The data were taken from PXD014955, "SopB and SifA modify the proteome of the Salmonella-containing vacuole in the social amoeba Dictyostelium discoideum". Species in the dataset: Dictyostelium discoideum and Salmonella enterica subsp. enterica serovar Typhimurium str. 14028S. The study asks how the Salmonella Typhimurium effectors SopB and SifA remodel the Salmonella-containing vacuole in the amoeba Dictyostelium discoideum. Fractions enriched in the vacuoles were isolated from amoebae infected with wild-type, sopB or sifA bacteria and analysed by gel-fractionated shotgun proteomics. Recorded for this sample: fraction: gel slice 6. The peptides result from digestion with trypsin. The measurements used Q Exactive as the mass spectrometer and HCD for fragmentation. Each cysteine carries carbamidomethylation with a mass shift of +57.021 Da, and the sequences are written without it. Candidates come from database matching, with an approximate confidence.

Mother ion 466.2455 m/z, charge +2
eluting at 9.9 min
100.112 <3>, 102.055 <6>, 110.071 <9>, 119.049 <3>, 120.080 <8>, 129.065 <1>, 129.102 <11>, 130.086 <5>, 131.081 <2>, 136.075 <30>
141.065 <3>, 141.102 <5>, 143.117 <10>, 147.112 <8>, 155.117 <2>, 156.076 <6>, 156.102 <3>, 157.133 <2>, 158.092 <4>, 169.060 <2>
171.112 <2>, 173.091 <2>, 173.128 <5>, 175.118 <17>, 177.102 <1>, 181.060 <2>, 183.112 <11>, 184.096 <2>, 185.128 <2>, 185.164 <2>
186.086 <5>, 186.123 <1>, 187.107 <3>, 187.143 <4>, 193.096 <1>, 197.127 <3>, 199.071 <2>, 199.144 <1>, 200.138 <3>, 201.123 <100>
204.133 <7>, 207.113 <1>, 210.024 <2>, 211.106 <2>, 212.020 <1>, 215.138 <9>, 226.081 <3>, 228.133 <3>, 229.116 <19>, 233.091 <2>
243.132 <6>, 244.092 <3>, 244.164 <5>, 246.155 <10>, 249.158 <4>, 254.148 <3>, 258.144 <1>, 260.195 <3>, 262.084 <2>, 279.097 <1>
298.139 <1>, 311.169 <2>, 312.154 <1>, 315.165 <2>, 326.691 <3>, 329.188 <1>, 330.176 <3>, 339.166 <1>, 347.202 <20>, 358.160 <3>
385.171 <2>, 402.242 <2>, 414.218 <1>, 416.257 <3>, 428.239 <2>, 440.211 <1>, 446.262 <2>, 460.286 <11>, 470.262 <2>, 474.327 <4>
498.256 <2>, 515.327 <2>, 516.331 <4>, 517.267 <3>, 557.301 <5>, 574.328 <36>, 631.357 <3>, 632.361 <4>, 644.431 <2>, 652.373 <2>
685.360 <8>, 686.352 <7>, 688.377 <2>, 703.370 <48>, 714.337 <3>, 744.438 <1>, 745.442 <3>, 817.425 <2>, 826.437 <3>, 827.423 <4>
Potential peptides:
#1 LDENITAR (55%)
#2 DLENLTAR (35%)
Another sequence also explains some of the peaks.
Measured neutral mass: 930.476 Da
Matched peaks (first sequence): imm E (102.055), y1-NH3 (158.092), TA internal (173.091), y1 (175.118), IT-CO internal (187.143), IT-H2O internal (197.127), NI-CO internal (200.138), a2 (201.123), b2-H2O (211.106), IT internal (215.138), EN-H2O internal (226.081), NI internal (228.133), b2 (229.116), EN internal (244.092), y2 (246.155), y3-H2O (329.188), y3-NH3 (330.176), y3 (347.202), b3 (358.160), y4 (460.286), y5-NH3 (557.301), y5 (574.328), y6-H2O (685.360), y6 (703.370)